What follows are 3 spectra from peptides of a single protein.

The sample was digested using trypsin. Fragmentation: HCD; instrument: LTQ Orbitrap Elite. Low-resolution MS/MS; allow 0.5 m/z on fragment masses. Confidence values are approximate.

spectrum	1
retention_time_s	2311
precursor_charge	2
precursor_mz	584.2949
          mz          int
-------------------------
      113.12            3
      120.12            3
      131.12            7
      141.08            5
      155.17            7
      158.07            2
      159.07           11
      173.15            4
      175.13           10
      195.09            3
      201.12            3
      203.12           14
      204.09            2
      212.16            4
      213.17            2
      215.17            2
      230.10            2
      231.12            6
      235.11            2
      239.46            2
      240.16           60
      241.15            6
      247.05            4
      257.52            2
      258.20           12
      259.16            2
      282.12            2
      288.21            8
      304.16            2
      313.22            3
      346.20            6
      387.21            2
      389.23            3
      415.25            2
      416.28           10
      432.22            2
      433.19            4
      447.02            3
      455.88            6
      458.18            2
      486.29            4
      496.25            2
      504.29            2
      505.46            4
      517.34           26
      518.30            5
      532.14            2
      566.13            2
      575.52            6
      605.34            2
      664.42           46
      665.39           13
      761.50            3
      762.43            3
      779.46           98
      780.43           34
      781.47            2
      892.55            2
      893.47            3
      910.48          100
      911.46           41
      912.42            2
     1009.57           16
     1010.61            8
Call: GTVMDFTQLR
Posterior probability: 0.99
Runners-up: none
Peak identities:
120.12  imm F
131.12  a2
141.08  b2-H2O
159.07  b2
175.13  y1
240.16  b3-H2O
258.20  b3
288.21  y2
389.23  b4
416.28  y3
455.88  y7^2
486.29  b5-H2O
504.29  b5
505.46  y8^2
517.34  y4
518.30  y4+i
664.42  y5
665.39  y5+i
761.50  y6-H2O
779.46  y6
780.43  y6+i
893.47  y7-NH3
910.48  y7
911.46  y7+i
1009.57  y8
1010.61  y8+i

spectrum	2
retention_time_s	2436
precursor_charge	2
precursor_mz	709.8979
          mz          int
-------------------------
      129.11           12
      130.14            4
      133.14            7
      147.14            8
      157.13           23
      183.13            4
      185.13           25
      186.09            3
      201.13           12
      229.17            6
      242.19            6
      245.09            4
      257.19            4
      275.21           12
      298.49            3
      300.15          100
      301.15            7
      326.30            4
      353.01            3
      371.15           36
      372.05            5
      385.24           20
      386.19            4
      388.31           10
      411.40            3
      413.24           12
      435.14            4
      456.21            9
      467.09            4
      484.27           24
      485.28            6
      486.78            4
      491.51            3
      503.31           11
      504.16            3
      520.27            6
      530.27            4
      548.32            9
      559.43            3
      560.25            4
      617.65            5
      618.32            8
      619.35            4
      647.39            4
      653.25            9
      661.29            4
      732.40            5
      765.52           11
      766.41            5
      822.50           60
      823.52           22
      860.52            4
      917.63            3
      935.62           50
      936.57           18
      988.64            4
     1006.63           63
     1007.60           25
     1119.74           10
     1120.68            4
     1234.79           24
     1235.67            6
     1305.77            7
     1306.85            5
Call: IADIALGFDDLKK
Posterior probability: 0.99
Runners-up: none
Peak identities:
129.11  y1-H2O
147.14  y1
157.13  a2
185.13  b2
257.19  y2-H2O
275.21  y2
300.15  b3
385.24  a4
388.31  y3
413.24  b4
456.21  a5
484.27  b5
503.31  y4
504.16  y4+i
560.25  y10^2
618.32  y5
619.35  y5+i
653.25  y12^2
765.52  y6
766.41  y6+i
822.50  y7
823.52  y7+i
917.63  y8-H2O
935.62  y8
936.57  y8+i
988.64  y9-H2O
1006.63  y9
1007.60  y9+i
1119.74  y10
1120.68  y10+i
1234.79  y11
1235.67  y11+i
1305.77  y12
1306.85  y12+i

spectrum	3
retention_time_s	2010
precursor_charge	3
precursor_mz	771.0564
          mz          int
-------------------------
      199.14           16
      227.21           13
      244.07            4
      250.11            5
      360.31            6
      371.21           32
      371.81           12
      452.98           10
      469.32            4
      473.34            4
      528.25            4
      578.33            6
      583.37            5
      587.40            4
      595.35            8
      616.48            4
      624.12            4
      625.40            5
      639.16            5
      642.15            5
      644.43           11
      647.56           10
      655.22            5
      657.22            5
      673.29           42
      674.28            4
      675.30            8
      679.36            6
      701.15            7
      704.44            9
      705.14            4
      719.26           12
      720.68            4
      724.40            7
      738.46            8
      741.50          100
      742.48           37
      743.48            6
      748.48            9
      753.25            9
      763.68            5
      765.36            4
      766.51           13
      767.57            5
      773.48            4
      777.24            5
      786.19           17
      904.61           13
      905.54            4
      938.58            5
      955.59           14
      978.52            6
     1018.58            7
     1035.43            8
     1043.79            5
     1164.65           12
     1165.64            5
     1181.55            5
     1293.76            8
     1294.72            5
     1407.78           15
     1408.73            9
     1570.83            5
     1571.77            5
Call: LILTHTSPDGEENYPGNLNVK
Posterior probability: 0.99
Runners-up: none
Peak identities:
199.14  a2
227.21  b2
360.31  y3
371.21  y7^2
452.98  y8^2
473.34  y4
578.33  b5
587.40  y5
644.43  y6
647.56  b12^2
679.36  b6
704.44  b13^2
738.46  a7
741.50  y7
742.48  y7+i
748.48  b7-H2O
766.51  b7
767.57  b7+i
773.48  y14^2
786.19  b14^2
904.61  y8
905.54  y8+i
978.52  b9
1018.58  y9
1164.65  b11
1165.64  b11+i
1293.76  b12
1294.72  b12+i
1407.78  b13
1408.73  b13+i
1570.83  b14
1571.77  b14+i

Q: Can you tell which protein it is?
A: Aldose 1-epimerase (Ccel_1431, B8I1I7, Ruminiclostridium cellulolyticum).

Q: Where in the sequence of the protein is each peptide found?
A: IADIALGFDDLKK (51-63), LILTHTSPDGEENYPGNLNVK (130-150), GTVMDFTQLR (223-232).

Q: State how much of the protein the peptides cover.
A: 44 of 354 residues (12%).